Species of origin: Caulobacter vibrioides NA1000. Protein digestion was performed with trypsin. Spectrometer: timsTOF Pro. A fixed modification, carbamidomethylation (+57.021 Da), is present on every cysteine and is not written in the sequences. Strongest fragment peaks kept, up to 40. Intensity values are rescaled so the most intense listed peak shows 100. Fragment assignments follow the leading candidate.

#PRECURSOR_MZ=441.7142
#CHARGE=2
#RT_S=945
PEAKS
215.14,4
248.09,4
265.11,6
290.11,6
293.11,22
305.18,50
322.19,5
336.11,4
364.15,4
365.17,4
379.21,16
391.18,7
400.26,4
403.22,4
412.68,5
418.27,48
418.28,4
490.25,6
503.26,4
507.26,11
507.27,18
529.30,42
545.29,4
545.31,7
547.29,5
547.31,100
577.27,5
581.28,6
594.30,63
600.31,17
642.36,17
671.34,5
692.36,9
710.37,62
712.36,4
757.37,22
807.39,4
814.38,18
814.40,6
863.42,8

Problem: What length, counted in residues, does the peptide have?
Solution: Its length is 8 residues.

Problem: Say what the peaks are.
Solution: internal-YE (293.11); y3 (305.18); y4 (418.27); y5-H2O (529.30); y5 (547.31); y6-H2O (692.36); y6 (710.37); y7-H2O (807.39)

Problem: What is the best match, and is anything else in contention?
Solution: GDYEISAK (firm)

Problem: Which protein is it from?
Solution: Organic solvent resistance transport system Ttg2C protein (CCNA_03808, A0A0H3CE51), residues 38 to 45.